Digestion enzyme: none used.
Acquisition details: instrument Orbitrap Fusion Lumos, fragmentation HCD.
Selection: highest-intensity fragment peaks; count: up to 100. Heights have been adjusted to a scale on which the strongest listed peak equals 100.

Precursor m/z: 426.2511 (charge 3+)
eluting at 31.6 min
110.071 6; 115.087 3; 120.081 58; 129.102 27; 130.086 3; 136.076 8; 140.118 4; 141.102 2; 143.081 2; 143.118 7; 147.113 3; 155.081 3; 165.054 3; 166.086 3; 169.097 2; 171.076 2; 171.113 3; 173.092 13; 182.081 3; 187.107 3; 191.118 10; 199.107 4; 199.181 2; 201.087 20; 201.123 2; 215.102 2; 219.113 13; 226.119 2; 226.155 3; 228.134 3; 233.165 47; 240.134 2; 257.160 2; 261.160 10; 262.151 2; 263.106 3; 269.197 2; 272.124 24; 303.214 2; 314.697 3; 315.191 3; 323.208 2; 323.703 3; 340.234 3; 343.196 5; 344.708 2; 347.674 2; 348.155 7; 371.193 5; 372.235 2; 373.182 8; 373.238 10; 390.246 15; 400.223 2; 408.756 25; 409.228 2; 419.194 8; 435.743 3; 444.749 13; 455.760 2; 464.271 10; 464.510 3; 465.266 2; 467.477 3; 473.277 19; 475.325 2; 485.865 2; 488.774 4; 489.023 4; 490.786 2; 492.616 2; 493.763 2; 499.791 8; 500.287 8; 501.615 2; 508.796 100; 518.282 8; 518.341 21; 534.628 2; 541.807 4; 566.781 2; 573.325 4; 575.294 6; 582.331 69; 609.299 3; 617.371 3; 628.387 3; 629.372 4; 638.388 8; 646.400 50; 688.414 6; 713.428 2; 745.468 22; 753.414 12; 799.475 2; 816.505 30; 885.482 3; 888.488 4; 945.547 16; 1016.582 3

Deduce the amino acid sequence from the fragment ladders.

With a charge of 3+, the precursor at m/z 426.2511 amounts to 1275.731 Da as a neutral molecule.

The y series is read from the C-terminus and starts from water plus a proton (19.018):
y1 147.113: +128.095 = K
y2 303.214: +156.101 = R
y3 390.246: +87.032 = S
y4 518.341: +128.095 = K
y5 646.400: +128.059 = Q
y6 745.468: +99.068 = V
y7 816.505: +71.037 = A
y8 945.547: +129.042 = E
y9 1016.582: +71.035 = A
From the last y ion up to MH+: 260.16 = a gap that could be F + L/I

From these steps alone: (260.16 Da)AEAVQKSRK.

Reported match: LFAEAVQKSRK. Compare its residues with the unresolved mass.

- LF: calculated 260.152, observed 260.16
Total: 1275.730 Da calculated, 1275.731 Da from the precursor.

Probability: 0.99
What each peak is:
| m/z | ion |
|---|---|
| 120.08 | imm F |
| 129.10 | y1-H2O |
| 130.09 | y1-NH3 |
| 143.12 | int. AV-CO |
| 147.11 | y1 |
| 171.11 | int. AV |
| 173.09 | int. AE-CO |
| 191.12 | int. FA-CO |
| 201.09 | int. AE |
| 219.11 | int. FA |
| 228.13 | int. VQ |
| 233.17 | a2 |
| 257.16 | int. QK |
| 261.16 | b2 |
| 272.12 | int. AEA |
| 303.21 | y2 |
| 314.70 | y5-H2O^2+ |
| 315.19 | y5-NH3^2+ |
| 323.70 | y5^2+ |
| 348.16 | int. FAE |
| 371.19 | int. AEAV |
| 372.24 | y3-H2O |
| 373.24 | y6^2+ |
| 390.25 | y3 |
| 408.76 | y7^2+ |
| 419.19 | int. FAEA |
| 435.74 | b8-NH3^2+ |
| 464.27 | y8-H2O^2+ |
| 473.28 | y8^2+ |
| 499.79 | y9-H2O^2+ |
| 500.29 | y9-NH3^2+ |
| 508.80 | y9^2+ |
| 518.34 | y4 |
| 573.33 | y10-H2O^2+ |
| 582.33 | y10^2+ |
| 628.39 | y5-H2O |
| 629.37 | y5-NH3 |
| 646.40 | y5 |
| 745.47 | y6 |
| 799.48 | y7-NH3 |
| 816.51 | y7 |
| 945.55 | y8 |
| 1016.58 | y9 |